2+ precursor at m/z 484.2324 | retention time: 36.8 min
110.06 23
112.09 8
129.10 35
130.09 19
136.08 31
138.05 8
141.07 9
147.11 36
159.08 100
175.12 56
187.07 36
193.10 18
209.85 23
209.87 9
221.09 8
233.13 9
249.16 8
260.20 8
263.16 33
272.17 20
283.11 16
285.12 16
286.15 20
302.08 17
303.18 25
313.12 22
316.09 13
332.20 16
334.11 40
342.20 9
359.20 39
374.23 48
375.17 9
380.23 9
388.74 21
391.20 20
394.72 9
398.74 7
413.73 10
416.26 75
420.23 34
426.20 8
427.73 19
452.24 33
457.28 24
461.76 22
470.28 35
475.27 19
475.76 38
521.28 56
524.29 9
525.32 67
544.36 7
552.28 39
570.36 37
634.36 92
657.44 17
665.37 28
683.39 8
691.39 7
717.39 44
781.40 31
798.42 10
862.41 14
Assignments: y1 147.11, y2 260.20, y3 374.23, y4 521.28, y5 634.36, y6 781.40, y6^2 391.20, b2 187.07, b3 334.11, y1-H2O 129.10, y1-NH3 130.09, y4-CH4SO 457.28, y5-CH4SO 570.36, y6-CH4SO 717.39, y6-CH4SO^2 359.20, b3-H2O 316.09, a2 159.08, parent-CH4SO^2 452.24, internal-IM(ox)N 375.17
Best match: DAM(ox)IM(ox)NLK
Estimated probability: 99%
Modified residues: oxidation on M3 and oxidation on M5
Precursor error: -1.2 ppm
Bond coverage: 6 of 7
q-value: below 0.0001
Organism: Liquorilactobacillus hordei
Observed mass: 966.450 Da
Order taken from the database: D1-A2

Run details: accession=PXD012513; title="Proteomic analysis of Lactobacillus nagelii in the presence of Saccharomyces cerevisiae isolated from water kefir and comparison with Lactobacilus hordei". The sample: organism: Liquorilactobacillus hordei; strain: TMW 1.1822; material: whole culture cells; treatment: none (single culture); time: 10 hour; medium: water kefir medium. The digestion used trypsin. Run on Q Exactive HF, fragmented with HCD.